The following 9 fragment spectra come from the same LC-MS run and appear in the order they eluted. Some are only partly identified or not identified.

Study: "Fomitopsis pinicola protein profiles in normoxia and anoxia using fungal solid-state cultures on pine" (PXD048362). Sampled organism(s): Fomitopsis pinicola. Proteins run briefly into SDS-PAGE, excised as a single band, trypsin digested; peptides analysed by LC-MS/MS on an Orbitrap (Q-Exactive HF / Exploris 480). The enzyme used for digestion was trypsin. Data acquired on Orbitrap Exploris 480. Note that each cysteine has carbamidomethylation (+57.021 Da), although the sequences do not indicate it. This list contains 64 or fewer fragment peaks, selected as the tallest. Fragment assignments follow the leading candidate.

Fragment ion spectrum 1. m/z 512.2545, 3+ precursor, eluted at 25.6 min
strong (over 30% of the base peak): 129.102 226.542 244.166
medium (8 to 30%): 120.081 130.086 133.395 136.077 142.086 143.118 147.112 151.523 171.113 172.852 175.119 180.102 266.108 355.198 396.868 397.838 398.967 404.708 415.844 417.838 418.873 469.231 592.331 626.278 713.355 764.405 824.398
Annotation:
  129.102 y1-H2O
  130.086 y1-NH3
  143.118 a2
  147.112 y1
  171.113 b2
  244.166 y2
  355.198 y3-H2O
  469.231 y9 2+
  626.278 y13 2+
  713.355 y7
ID: LGLGAADSHGPADEPK (probable)
Matched intensity: 35% | Backbone bonds with an ion: 6 of 15

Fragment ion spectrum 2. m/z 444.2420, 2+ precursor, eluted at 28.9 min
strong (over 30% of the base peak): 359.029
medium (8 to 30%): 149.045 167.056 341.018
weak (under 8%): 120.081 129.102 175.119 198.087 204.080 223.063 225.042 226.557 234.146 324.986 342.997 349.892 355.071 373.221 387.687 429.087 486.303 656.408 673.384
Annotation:
  175.119 y1
  204.080 a2
  373.221 y3
  486.303 y4
  656.408 y6
ID: ACGLLTPR (probable)
Matched intensity: 6% | Backbone bonds with an ion: 4 of 7

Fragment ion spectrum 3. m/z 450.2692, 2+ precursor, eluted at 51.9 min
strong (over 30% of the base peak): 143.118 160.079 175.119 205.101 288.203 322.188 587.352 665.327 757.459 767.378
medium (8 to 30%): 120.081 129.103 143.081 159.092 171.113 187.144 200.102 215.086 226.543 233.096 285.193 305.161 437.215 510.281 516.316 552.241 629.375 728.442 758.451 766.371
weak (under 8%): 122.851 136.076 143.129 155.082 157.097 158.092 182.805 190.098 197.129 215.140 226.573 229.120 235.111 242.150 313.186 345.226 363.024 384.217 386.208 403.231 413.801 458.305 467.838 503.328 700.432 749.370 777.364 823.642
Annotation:
  143.081 b2
  158.092 y1-NH3
  175.119 y1
  200.102 b3
  242.150 int AGL
  285.193 a4
  288.203 y2
  313.186 b4
  386.208 y3-NH3
  403.231 y3
  516.316 y4
  587.352 y5
  700.432 y6
  757.459 y7
ID: AAGLALDLR (secure)
Matched intensity: 26% | Backbone bonds with an ion: 7 of 8
Likely also present: GLVGNIIGR (2+), giving b2 171.113, y3 345.226, y4 458.305, y6 629.375, y7 728.442

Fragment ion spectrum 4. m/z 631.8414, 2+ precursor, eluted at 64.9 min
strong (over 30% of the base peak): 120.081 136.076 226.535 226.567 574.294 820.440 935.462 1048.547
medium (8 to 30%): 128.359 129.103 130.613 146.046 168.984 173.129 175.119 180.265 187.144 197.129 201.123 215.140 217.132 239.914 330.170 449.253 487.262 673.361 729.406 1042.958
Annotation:
  120.081 imm(F)
  175.119 y1
  187.144 a2
  197.129 b2-H2O
  215.140 b2
  487.262 y5
  574.294 y6
  673.361 y7
  820.440 y8
  935.462 y9
  1048.547 y10
ID: ITLDFVSPSGAR (secure)
Matched intensity: 41% | Backbone bonds with an ion: 7 of 11

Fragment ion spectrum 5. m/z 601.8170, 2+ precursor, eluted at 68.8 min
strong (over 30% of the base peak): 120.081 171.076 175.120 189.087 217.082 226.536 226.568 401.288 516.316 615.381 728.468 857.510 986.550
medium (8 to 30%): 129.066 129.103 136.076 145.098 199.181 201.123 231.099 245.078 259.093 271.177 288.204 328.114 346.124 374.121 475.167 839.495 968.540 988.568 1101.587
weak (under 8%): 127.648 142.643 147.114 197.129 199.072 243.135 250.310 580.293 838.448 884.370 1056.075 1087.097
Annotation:
  175.120 y1
  189.087 a2
  199.072 b2-H2O
  217.082 b2
  231.099 int EE-CO
  243.135 int EL
  245.078 int DE
  259.093 int EE
  271.177 y2-NH3
  288.204 y2
  328.114 b3-H2O
  346.124 b3
  374.121 int DEE
  401.288 y3
  475.167 b4
  516.316 y4
  615.381 y5
  728.468 y6
  839.495 y7-H2O
  857.510 y7
  968.540 y8-H2O
  986.550 y8
  1101.587 y9
ID: TDEELVDIIR (secure)
Matched intensity: 70% | Backbone bonds with an ion: 9 of 9

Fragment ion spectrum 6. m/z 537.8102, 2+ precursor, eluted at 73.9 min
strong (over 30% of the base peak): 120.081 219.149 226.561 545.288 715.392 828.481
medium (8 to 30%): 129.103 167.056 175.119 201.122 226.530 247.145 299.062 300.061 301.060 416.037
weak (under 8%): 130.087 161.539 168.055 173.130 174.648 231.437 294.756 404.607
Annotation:
  120.081 imm(F)
  175.119 y1
  219.149 a2
  247.145 b2
  545.288 y4
  715.392 y6
  828.481 y7
ID: VFIGLPLCR (secure)
Matched intensity: 47% | Backbone bonds with an ion: 4 of 8

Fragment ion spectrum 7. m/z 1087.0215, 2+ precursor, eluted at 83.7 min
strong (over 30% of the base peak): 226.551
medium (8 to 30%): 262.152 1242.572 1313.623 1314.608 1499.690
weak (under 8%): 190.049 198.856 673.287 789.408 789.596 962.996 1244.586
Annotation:
  262.152 y2
  1242.572 y11
  1313.623 y12
  1499.690 y13
ID: LVGGEAFWAPNAVTYGYDSR (uncertain)

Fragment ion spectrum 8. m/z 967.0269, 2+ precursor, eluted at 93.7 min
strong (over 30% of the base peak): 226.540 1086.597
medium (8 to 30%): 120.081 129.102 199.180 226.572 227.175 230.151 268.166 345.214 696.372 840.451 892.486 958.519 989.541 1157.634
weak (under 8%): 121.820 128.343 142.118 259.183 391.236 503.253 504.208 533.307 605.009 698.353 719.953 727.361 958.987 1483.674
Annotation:
  120.081 imm(F)
  129.102 y1-H2O
  199.180 a2
  227.175 b2
  391.236 y3
  533.307 int PPPLQ
  696.372 int PPPLQY
  892.486 y7
  958.519 p-NH3 2+
  989.541 y8
  1086.597 y9
  1157.634 y10
ID: ILVDSTFAPPPLQYPFK (probable)
Matched intensity: 50% | Backbone bonds with an ion: 6 of 16

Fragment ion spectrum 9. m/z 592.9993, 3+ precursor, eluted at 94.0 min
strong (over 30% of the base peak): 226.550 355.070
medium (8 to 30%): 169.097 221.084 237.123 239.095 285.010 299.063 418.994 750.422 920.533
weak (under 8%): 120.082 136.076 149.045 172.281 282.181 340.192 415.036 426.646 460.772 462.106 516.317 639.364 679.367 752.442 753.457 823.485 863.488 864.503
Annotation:
  136.076 imm(Y)
  340.192 y5 2+
  516.317 y4
  679.367 y5
  750.422 y6
  863.488 y7
ID: TSNLLGQSIIAYLQQK (probable)
Matched intensity: 8% | Backbone bonds with an ion: 4 of 15
Likely also present: TYPALFGLFR (2+), giving y5 639.364, y6 752.442, y7 823.485, y8 920.533